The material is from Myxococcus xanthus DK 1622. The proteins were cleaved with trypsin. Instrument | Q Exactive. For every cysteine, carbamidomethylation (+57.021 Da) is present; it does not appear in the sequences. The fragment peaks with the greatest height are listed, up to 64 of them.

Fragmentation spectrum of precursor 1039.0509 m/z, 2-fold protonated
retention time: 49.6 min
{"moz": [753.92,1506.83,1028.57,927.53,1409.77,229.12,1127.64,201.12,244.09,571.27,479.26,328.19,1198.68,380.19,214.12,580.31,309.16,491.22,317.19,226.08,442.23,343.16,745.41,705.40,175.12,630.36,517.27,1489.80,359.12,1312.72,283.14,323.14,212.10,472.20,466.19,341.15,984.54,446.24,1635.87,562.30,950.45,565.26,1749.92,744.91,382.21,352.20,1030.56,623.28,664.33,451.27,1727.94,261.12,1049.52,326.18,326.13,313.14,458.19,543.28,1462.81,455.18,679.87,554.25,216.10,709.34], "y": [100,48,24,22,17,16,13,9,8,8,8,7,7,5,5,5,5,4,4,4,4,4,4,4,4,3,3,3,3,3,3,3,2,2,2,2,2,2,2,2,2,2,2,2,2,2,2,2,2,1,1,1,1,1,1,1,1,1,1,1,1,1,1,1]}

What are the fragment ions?
175.12 y1, 317.19 y3, 446.24 y4, 517.27 y5, 630.36 y6, 927.53 y9, 1028.57 y10, 1127.64 y11, 1198.68 y12, 1312.72 y13, 1409.77 y14, 1506.83 y15, 753.92 y15^2, 1635.87 y16, 1749.92 y17, 229.12 b2, 328.19 b3, 442.23 b4, 571.27 b5, 950.45 b9, 1049.52 b10, 1489.80 y15-NH3, 744.91 y15-H2O^2, 745.41 y15-NH3^2, 554.25 b5-NH3, 201.12 a2, 543.28 a5, 212.10 internal PN, 214.12 internal VN, 216.10 internal NE-CO, 226.08 internal NE-H2O, 244.09 internal NE, 283.14 internal PNA, 309.16 internal PPN, 323.14 internal NEP-H2O, 341.15 internal NEP, 343.16 internal VNE, 380.19 internal PPNA, 382.21 internal PNAV, 479.26 internal PPNAV, 580.31 internal PPNAVT

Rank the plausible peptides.
DLVNEPPNAVTPTVLAEAAR
Estimated confidence: firm, 99%

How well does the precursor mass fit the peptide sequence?
Theoretical m/z 1039.0498; mass error +1.0 ppm.

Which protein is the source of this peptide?
Probable cytosol aminopeptidase (pepA, Q1D2K4), residues 192 to 211.

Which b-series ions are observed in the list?
b2, b3, b4, b5, b9 and b10.

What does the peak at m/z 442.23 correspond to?
m/z 442.23 is due to b4, that is, the first 4 residues (DLVN), charge 1+.